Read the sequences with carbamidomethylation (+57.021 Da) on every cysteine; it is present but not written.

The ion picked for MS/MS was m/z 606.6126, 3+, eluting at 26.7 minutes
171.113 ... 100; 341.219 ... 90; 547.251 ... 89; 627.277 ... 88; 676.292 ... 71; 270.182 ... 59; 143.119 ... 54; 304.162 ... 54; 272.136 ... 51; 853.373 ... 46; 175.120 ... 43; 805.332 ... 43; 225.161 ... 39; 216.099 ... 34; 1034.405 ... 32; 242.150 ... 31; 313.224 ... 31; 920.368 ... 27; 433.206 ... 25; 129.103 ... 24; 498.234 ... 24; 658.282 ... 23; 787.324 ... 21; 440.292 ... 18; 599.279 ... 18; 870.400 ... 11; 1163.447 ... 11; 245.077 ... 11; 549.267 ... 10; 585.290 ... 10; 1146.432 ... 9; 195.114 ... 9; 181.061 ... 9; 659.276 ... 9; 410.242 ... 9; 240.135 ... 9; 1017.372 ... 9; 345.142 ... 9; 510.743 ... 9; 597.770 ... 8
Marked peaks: 175.120 [y1] | 304.162 [y2] | 433.206 [y3] | 547.251 [y4] | 676.292 [y5] | 805.332 [y6] | 920.368 [y7] | 1034.405 [y8] | 1163.447 [y9] | 171.113 [b2] | 270.182 [b3] | 341.219 [b4] | 440.292 [b5] | 658.282 [y5-H2O] | 787.324 [y6-H2O] | 1017.372 [y8-NH3] | 1146.432 [y9-NH3] | 143.119 [a2] | 313.224 [a4] | 216.099 [SQ internal] | 242.150 [AVA internal] | 245.077 [DE internal] | 345.142 [SQE internal]
Rank 1: VAVAVSQENDEENEER (99%)
Elemental formula: C72H116N22O33; Calculated monoisotopic mass: 1816.8075 Da; Precursor mass error: +4.6 ppm; Protein's organism: Homo sapiens; Neutral mass: 1816.816 Da; Order not shown by the fragments: V1-A2, S6-Q7

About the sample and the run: Sampled organism(s): Homo sapiens. Peptides were fragmented with HCD.